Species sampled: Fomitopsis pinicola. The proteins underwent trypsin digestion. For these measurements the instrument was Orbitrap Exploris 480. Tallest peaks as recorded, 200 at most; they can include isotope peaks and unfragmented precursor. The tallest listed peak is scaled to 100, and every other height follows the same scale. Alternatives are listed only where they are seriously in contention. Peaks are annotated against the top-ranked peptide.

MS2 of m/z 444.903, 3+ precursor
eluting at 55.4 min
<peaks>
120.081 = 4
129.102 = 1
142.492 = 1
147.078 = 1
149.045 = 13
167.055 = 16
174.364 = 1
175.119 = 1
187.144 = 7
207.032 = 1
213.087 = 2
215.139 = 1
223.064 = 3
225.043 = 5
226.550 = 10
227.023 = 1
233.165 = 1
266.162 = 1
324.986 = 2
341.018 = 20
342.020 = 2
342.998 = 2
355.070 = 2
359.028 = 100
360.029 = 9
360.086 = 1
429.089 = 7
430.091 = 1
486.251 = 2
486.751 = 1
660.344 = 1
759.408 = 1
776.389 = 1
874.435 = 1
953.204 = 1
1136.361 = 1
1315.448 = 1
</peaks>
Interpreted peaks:
147.078,y1
660.344,y5
759.408,y6
874.435,y7
486.251,y8++
215.139,b2
187.144,a2
120.081,immonium F
486.751,y8++ isotope
Suggested sequence: TLFPDVTFHKQ, tentative